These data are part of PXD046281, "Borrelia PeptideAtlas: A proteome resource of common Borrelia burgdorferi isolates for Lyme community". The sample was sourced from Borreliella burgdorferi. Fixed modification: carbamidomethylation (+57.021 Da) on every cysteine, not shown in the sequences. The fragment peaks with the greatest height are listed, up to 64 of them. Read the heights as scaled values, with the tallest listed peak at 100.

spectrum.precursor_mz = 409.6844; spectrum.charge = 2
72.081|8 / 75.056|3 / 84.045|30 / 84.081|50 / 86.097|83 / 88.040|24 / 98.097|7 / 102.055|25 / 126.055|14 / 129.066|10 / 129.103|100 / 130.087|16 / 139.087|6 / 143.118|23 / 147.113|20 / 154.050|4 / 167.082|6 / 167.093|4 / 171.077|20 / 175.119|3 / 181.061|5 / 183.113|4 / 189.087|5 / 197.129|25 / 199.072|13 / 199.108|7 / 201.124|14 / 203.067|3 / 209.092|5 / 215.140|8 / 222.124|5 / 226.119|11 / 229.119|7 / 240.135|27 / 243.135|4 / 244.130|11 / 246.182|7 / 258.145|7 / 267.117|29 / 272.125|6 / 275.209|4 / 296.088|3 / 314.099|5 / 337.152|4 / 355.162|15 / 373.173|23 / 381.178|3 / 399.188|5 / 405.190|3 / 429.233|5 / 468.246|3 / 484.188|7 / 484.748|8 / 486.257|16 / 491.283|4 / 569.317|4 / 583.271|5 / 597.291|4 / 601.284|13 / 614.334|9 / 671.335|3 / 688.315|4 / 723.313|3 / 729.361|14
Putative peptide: not identified
Neutral mass: 817.354 Da